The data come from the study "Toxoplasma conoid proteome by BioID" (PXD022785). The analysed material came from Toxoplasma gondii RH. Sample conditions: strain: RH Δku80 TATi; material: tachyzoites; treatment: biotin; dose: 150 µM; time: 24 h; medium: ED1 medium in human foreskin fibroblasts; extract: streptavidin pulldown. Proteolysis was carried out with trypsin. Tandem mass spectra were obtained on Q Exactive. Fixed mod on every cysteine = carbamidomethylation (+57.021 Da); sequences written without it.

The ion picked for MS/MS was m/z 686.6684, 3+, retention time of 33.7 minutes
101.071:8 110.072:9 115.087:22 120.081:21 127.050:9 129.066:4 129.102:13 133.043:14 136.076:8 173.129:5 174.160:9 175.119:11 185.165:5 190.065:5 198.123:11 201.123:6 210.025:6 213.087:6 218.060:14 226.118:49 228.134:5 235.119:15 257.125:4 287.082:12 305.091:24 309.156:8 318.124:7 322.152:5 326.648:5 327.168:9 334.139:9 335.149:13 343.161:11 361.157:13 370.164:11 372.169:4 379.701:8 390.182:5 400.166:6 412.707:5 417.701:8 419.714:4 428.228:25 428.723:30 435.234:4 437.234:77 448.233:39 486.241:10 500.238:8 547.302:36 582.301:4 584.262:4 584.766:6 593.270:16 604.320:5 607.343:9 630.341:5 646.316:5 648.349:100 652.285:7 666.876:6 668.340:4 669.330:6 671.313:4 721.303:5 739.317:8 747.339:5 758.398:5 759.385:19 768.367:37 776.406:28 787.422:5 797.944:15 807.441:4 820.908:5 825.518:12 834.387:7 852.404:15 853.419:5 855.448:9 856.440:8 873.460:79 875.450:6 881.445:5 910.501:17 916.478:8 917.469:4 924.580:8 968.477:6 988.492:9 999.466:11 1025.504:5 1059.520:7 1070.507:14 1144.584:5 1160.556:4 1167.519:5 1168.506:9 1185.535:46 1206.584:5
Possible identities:
1. CGSLPHSLFADPQTVICR, very high, 99%
Elemental formula: C88H140N26O27S2
Mass error: +0.5 ppm
Share of listed intensity explained: 75%
Bond coverage: 15 of 17
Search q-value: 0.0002
Protein: Rhoptry kinase family protein ROP39 (BN1205_072800, V4Z9F7)
Peak labels: imm. Q (101.071), imm. H (110.072), imm. F (120.081), a1 (133.043), int(SL-28) (173.129), y1 (175.119), a2 (190.065), int(PQ-28) (198.123), int(SL) (201.123), int(DP) (213.087), b2 (218.060), int(PQ) (226.118), int(PH) (235.119), b3-18 (287.082), b3 (305.091), int(PQT-18) (309.156), y2-17 (318.124), int(PHS) (322.152), b6^2 (326.648), int(PQT) (327.168), int(FAD) (334.139), y2 (335.149), b7-18^2 (361.157), b7^2 (370.164), y6-18^2 (379.701), b4-18 (400.166), b8-18^2 (417.701), y7-18^2 (428.228), y7-17^2 (428.723), int(SLPH) (435.234), y7^2 (437.234), y3 (448.233), b9^2 (500.238), y4 (547.302), int(PHSLF) (582.301), b11-18^2 (584.262), b11-18^2 iso1 (584.766), b11^2 (593.270), y5-18 (630.341), y5 (648.349), b6 (652.285), b7-18 (721.303), b7 (739.317), b14-18^2 (747.339), y6-18 (758.398), y6-17 (759.385), y6 (776.406), y14^2 (820.908), b8-18 (834.387), b8 (852.404), b16-18^2 (853.419), y7-18 (855.448), y7-17 (856.440), y7 (873.460), y8 (988.492), b9 (999.466), y9 (1059.520), b10 (1070.507), b11-18 (1167.519), b11 (1185.535), y10 (1206.584)